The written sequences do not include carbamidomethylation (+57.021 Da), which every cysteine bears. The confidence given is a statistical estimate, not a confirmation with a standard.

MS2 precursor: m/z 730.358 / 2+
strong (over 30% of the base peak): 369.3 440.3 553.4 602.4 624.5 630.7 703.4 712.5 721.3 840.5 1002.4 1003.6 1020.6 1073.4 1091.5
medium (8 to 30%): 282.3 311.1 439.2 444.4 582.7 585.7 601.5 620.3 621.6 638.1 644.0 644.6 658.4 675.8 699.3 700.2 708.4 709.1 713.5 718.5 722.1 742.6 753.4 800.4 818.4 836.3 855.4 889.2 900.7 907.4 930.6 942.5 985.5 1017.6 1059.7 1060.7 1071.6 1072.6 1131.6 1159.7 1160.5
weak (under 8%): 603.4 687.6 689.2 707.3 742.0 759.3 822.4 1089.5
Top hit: EAQQYSEALASTR[Label:13C(6)] (0.99)
Formula: C54[13C]6H96N18O24
Theoretical neutral mass: 1458.7046 Da
Backbone bonds with an ion: 10 of 12
Source protein: Golgi-associated plant pathogenesis-related protein 1 (Glipr2, Q9CYL5)
Position in protein: 38-50
Organism: Mus musculus
Observed mass: 1458.701 Da
Order not shown by the fragments: E1-A2, T12-R13
Matched peaks:
721.3: prec-H2O 2+
440.3: y4
840.5: y8
630.7: y11 2+
369.3: y3
1091.5: b10
602.4: b5-H2O
1003.6: y9
553.4: y5
1020.6: b9
624.5: y6
620.3: b5
1131.6: y10
439.2: b4-H2O
282.3: y2
907.4: b8
753.4: y7
311.1: b3-H2O
836.3: b7
818.4: b7-H2O
689.2: b6-H2O
707.3: b6
822.4: y8-H2O

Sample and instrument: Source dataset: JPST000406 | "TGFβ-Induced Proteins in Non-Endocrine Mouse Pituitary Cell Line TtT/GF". This one is from Mus musculus. Sample conditions: strain: TtT/GF; material: cultured cells; silac mix: vehicle (light) and SB431542 TGFβ receptor I inhibitor (heavy); fraction: fraction 4. The proteins were cleaved with trypsin. Analysis was carried out on LTQ Orbitrap. MS2 resolution: low (0.5 m/z tolerance).